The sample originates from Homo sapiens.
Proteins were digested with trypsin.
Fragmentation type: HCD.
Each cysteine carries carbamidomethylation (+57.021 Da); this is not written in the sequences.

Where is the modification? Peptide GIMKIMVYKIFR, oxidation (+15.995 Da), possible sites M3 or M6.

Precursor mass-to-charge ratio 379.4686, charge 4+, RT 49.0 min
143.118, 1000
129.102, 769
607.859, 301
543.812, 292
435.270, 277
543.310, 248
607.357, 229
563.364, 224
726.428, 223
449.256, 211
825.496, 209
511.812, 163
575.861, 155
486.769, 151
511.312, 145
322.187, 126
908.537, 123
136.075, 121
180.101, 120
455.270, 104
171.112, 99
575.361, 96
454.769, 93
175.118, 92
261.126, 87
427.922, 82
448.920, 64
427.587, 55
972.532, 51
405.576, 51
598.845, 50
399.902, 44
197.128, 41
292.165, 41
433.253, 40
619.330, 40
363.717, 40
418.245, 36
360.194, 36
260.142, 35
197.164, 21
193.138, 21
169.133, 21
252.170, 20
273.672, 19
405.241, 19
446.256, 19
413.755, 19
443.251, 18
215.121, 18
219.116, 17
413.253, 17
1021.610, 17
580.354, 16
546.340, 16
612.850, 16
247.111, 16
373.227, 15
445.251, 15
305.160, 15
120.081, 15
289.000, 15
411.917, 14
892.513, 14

The modification is on M6: GIMKIM(ox)VYKIFR. Judged by y7++ at 486.769, y8++ at 543.310 and y9++ at 607.357, the fit is to M6 and not to M3.

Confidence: 99%
Labelled peaks: a2 (143.12) | y9++ isotope (607.86) | y8++ isotope (543.81) | y3 (435.27) | y8++ (543.31) | y9++ (607.36) | y4 (563.36) | y5 (726.43) | y6 (825.50) | y8-CH4SO++ isotope (511.81) | y7++ (486.77) | y8-CH4SO++ (511.31) | y2 (322.19) | y7-CH4SO (908.54) | imm. Y (136.08) | y7-CH4SO++ isotope (455.27) | b2 (171.11) | y9-CH4SO++ (575.36) | y7-CH4SO++ (454.77) | y1 (175.12) | IM(ox) internal (261.13) | y10+++ (448.92) | y7 (972.53) | y9-NH3++ (598.85) | YK internal (292.17) | y5++ (363.72) | y3-NH3 (418.25) | IM(ox)V internal (360.19) | MK internal (260.14) | y4-NH3++ (273.67) | y9+++ (405.24) | M(ox)V-CO internal (219.12) | y6++ (413.25) | y8-CH4SO (1021.61) | y4-NH3 (546.34) | M(ox)V internal (247.11) | IMK internal (373.23) | y2-NH3 (305.16) | imm. F (120.08)